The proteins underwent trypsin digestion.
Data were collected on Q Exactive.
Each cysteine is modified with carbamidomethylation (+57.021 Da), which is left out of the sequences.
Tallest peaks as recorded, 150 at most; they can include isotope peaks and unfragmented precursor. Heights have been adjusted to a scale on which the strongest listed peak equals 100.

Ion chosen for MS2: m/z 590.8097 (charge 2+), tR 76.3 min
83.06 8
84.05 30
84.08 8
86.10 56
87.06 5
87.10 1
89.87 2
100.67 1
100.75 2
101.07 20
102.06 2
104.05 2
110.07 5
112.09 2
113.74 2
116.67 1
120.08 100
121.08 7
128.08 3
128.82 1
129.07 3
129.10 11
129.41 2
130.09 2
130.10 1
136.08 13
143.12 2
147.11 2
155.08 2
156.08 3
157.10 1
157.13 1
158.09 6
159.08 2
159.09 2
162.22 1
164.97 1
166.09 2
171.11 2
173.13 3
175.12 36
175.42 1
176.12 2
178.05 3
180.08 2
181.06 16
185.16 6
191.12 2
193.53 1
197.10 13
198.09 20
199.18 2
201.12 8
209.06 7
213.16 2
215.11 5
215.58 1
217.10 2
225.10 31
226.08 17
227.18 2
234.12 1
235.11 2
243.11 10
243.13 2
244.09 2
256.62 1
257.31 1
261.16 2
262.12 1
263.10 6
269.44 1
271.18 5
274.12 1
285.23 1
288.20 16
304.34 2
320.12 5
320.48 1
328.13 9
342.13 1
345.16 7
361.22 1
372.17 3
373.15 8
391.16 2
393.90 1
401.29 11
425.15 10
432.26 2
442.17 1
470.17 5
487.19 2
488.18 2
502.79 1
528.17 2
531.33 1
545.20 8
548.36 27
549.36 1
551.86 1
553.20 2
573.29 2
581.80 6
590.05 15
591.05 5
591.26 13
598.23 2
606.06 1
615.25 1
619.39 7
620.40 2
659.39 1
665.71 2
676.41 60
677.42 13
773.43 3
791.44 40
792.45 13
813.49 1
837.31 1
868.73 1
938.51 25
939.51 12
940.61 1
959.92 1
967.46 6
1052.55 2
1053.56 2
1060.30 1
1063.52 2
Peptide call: QNFDGAFLLR
Estimated confidence: 99%
Chemical formula: C54H81N15O15
Error: +1.0 ppm
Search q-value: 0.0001
Residues whose order the peaks leave open: none
Assigned peaks: 84.05 -> imm Q-NH3 | 86.10 -> imm L/I | 87.06 -> imm N | 87.10 -> imm L/I isotope | 101.07 -> a1 | 112.09 -> imm R-NH3 | 120.08 -> imm F | 121.08 -> imm F isotope | 129.07 -> internal GA | 158.09 -> y1-NH3 | 175.12 -> y1 | 176.12 -> y1 isotope | 199.18 -> internal LL-CO | 215.11 -> a2 | 225.10 -> b2-H2O | 226.08 -> b2-NH3 | 227.18 -> internal LL | 234.12 -> internal NF-CO | 235.11 -> internal FD-CO | 243.11 -> b2 | 244.09 -> internal DGA | 261.16 -> internal FL | 262.12 -> internal NF | 263.10 -> internal FD | 271.18 -> y2-NH3 | 288.20 -> y2 | 320.12 -> internal FDG | 372.17 -> b3-H2O | 373.15 -> b3-NH3 | 391.16 -> internal FDGA | 401.29 -> y3 | 487.19 -> b4-H2O | 488.18 -> b4-NH3 | 531.33 -> y4-NH3 | 545.20 -> b5-NH3 | 548.36 -> y4 | 549.36 -> y4 isotope | 581.80 -> p-H2O²⁺ | 615.25 -> b6-H2O | 619.39 -> y5 | 620.40 -> y5 isotope | 659.39 -> y6-NH3 | 676.41 -> y6 | 677.42 -> y6 isotope | 773.43 -> y7-H2O | 791.44 -> y7 | 792.45 -> y7 isotope | 938.51 -> y8 | 939.51 -> y8 isotope | 1052.55 -> y9 | 1053.56 -> y9 isotope